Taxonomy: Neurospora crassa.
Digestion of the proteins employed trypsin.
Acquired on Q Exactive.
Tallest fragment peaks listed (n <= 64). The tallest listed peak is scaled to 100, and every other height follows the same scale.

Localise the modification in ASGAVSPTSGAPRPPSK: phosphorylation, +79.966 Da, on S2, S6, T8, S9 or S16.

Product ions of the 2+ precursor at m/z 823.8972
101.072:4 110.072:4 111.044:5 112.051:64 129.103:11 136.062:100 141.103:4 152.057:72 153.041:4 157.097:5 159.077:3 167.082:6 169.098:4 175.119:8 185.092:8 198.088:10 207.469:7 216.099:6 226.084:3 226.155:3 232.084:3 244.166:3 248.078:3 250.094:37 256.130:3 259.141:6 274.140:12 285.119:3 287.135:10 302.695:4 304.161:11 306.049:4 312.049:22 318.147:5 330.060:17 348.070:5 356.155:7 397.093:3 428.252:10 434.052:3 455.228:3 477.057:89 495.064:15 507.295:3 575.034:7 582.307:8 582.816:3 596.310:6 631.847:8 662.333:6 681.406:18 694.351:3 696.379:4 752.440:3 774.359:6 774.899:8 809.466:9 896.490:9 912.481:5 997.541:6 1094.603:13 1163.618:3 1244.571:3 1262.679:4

The modification is placed on S6, which gives ASGAVS[+79.9663]PTSGAPRPPSK. Fits S6, not T8: y10+ at 997.541 and y11+ at 1094.603. The observation of y9+ at 896.490, y10+ at 997.541 and y11+ at 1094.603 is consistent with S6 and inconsistent with S9. Placement on S6 fits b2+ at 159.077, b3+ at 216.099 and b4+ at 287.135; placement on S2 does not.

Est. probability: 0.98
Ions assigned:
129.103: y1-H2O+
159.077: b2+
198.088: b3-H2O+
216.099: b3+
259.141: a4+
287.135: b4+
428.252: y4+
455.228: b6-H3PO4+
582.307: y12-H3PO4++
631.847: y13-H3PO4++
681.406: y6+
752.440: y7+
809.466: y8+
896.490: y9+
997.541: y10+
1094.603: y11+
1163.618: y12-H3PO4+
1244.571: y12-NH3+
1262.679: y13-H3PO4+